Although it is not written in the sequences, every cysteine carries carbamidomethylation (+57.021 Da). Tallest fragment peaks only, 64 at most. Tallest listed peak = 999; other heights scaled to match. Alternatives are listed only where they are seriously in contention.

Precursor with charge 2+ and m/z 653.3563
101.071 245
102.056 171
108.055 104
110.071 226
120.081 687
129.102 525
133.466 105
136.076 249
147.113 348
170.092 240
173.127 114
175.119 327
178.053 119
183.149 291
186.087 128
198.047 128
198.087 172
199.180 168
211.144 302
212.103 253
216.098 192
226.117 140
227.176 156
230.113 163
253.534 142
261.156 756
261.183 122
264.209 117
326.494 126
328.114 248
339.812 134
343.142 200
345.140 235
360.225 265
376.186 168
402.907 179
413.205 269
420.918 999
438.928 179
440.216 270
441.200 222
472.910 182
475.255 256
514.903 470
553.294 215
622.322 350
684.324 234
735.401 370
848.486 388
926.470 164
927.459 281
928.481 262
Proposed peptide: QSEILLFDVNK, probability 99%
Chemical formula: C59H96N14O19; Calculated monoisotopic mass: 1304.6976 Da; Precursor mass error: +0.3 ppm; Intensity explained: 50%; From protein: Protein transport protein SEC31 (H312_02956, A0A059EXL3); Location: 108-118; Species: Anncaliia algerae
Fragment ions: y1 +K = 147.11; y2 +N = 261.16; y3 +V = 360.23; y4 +D = 475.26; y5 +F = 622.32; y6 +L = 735.40; y7 +L = 848.49; b2 +QS = 216.10; b3 +E = 345.14; y1-H2O = 129.10; b2-H2O = 198.09; b3-NH3 = 328.11; b4-H2O = 440.22; b4-NH3 = 441.20; b5-H2O = 553.29; b8-H2O = 928.48; a1 = 101.07; internal-IL-CO = 199.18; internal-IL = 227.18; internal-LFD = 376.19; imm E = 102.06; imm F = 120.08

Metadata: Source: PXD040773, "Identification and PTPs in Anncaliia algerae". organism=Anncaliia algerae. Sample conditions: material: purified polar tubes from germinated spores; extract: sequential extract: 2.5% SDS, then 2.5% SDS with 100 mM DTT. The peptides come from proteins digested with trypsin. Instrument and fragmentation method: Q Exactive HF, HCD.